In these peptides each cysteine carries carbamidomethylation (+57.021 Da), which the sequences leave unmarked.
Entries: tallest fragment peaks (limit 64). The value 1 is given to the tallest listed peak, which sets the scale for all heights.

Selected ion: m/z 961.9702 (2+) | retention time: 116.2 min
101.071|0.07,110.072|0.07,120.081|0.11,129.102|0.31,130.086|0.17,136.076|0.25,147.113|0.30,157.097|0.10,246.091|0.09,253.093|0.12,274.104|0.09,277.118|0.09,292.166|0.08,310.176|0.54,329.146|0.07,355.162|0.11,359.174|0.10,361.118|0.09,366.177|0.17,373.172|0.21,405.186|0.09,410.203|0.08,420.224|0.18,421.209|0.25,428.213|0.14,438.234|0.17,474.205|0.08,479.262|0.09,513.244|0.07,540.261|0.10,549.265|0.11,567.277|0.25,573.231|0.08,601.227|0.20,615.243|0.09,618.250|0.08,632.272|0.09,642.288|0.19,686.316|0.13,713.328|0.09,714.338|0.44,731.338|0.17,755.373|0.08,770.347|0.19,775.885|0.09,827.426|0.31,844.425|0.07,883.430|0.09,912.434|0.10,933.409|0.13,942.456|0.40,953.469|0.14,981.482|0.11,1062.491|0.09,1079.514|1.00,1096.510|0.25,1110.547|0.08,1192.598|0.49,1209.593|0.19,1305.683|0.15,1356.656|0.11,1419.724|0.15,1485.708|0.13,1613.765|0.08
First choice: VGTDMNLIHDIFEQYK (confidence 99%)
Modifications: none | Calculated monoisotopic mass: 1921.9244 Da | Error: +0.8 ppm | Bonds covered: 14 of 15
Fragment annotation:
y8	1079.514
y2	310.176
y9	1192.598
y5	714.338
y7	942.456
y6	827.426
a2	129.102
y1	147.113
y3-NH3	421.209
b10	1096.510
y4	567.277
imm(Y)	136.076
b4	373.172
b6-NH3	601.227
b11	1209.593
y3-H2O	420.224
b7	731.338
y3	438.234
y1-NH3	130.086
int IHD	366.177
y10	1305.683
y11	1419.724
b13	1485.708
int HD	253.093
b4-H2O	355.162
y4-H2O	549.265
b9	981.482
imm(F)	120.081
b12	1356.656
y8++	540.261
b2	157.097
y15++	912.434
int MNL	359.174
int LIHD	479.262
int GTD	274.104
y12++	775.885
int MN	246.091
b7-H2O	713.328
int DMN	361.118
int FE	277.118
y8-NH3	1062.491
b6	618.250
int DMNL	474.205
b14	1613.765
y2-H2O	292.166
int HDIF	513.244
imm(H)	110.072
imm(Q)	101.071
b8	844.425

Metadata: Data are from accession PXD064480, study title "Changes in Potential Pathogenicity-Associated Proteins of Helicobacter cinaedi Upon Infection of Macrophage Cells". The biological source of the sample is Helicobacter cinaedi CCUG 18818 = ATCC BAA-847. Recorded for this sample: strain: ATCC BAA-847. Digested with trypsin. The instrument in this experiment was Q Exactive HF.